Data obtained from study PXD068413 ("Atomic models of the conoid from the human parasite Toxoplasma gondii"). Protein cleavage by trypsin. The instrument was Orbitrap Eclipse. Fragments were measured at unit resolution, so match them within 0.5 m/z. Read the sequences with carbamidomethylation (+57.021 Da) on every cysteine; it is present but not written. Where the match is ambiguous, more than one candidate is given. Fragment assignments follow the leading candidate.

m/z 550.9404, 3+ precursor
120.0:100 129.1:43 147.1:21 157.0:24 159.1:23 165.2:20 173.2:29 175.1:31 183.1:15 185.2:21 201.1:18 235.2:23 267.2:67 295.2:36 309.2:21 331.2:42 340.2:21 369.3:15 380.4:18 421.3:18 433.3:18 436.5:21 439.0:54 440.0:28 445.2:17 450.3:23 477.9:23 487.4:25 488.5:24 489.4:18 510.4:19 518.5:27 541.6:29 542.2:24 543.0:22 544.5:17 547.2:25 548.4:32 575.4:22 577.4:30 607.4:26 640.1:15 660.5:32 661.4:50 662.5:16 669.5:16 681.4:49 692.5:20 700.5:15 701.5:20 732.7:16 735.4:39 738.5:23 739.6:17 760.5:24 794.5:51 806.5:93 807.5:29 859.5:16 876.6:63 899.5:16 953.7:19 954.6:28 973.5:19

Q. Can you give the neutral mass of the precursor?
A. Take the m/z, subtract 1.00728, multiply what remains by 3, and you get 1649.799 Da.

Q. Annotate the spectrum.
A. a2 159.1, y1 175.1, y8 2+ 439.0, b10 2+ 487.4, y4 510.4, b6 575.4, y5 607.4, y12 2+ or b13 2+ 640.1, y8 876.6, b10 973.5

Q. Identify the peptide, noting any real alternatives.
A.
1. EGSVSDSLPTAPHTPR (prob. 0.98)

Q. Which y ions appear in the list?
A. y1, y4, y5 and y8.